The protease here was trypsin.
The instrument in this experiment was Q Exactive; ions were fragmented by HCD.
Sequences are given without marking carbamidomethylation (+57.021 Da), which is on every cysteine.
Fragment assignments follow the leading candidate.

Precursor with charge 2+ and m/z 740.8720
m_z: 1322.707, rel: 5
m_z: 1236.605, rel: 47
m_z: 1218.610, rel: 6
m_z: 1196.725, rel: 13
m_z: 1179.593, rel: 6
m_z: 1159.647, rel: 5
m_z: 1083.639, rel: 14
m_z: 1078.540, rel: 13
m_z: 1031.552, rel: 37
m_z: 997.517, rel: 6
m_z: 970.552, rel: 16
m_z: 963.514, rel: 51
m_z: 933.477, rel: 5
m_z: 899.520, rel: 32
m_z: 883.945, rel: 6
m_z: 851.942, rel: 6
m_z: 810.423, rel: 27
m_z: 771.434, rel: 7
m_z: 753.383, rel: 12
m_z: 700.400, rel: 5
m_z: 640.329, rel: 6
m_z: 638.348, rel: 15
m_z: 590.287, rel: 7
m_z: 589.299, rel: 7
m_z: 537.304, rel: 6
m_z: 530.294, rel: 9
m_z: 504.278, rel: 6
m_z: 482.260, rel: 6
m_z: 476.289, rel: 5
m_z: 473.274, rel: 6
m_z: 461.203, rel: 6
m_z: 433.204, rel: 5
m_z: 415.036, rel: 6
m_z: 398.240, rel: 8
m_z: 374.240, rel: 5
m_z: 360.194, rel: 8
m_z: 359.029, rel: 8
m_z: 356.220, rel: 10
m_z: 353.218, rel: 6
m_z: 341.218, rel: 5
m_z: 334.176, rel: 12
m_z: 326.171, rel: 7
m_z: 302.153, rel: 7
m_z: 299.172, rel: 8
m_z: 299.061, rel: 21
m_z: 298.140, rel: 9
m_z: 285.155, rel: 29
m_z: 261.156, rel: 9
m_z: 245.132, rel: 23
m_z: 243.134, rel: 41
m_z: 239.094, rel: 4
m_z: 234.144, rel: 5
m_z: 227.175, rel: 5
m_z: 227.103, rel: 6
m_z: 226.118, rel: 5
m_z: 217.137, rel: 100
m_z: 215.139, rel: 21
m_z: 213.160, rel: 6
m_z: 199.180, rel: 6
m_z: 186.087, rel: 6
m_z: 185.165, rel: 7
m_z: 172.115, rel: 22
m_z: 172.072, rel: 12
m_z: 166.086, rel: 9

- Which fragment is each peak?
  m/z 261.156: y_2 +NK
m/z 374.240: y_3 +L
m/z 537.304: y_4 +Y
m/z 638.348: y_5 +T
m/z 753.383: y_6 +D
m/z 963.514: y_8 +PL
m/z 482.260: y_8²⁺
m/z 1078.540: y_9 +D
m/z 1179.593: y_10 +T
m/z 1236.605: y_11 +G
m/z 245.132: b_2 +MI
m/z 302.153: b_3 +G
m/z 1218.610: y_11-H2O
m/z 217.137: a_2
m/z 326.171: internal DPL

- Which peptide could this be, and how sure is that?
  MIGTDPLDTYLNK
Confidence in the match: confident, 99%
Could also be: none

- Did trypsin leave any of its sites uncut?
  There are none.

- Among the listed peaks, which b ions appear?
  b2 and b3.

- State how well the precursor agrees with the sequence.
  The calculated value is m/z 740.8712, and the resulting error is +1.0 ppm.